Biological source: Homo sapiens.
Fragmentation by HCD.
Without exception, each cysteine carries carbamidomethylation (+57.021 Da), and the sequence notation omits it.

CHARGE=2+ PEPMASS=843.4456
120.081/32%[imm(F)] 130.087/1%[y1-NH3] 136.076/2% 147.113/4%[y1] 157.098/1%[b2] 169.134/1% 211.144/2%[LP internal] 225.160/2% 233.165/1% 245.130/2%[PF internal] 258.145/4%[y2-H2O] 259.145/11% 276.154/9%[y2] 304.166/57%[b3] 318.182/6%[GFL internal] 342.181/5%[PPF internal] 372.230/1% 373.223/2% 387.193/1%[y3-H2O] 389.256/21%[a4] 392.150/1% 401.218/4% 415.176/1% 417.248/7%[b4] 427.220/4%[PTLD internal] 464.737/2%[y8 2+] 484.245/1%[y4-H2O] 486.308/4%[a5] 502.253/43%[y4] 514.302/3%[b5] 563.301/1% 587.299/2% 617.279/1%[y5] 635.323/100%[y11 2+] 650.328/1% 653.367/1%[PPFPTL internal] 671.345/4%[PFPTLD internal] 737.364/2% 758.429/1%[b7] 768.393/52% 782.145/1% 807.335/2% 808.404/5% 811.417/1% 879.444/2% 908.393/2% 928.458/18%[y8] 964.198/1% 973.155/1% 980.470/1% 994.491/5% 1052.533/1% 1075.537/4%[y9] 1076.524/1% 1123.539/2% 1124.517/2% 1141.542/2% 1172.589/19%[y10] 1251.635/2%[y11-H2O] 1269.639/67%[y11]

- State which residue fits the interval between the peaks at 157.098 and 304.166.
  Gap of 147.068 observed, consistent with residue mass 147.068 for phenylalanine (F).

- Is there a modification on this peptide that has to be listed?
  Negative.

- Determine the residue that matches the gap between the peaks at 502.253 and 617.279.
  The step is 115.026; aspartate (D) has residue mass 115.027 and matches it.

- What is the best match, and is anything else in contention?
  * VGFLPPFPTLDPEEK	0.99

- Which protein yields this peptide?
  Afamin (AFM, P43652), residues 133 to 147.

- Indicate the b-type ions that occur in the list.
  b2, b3, b4, b5 and b7.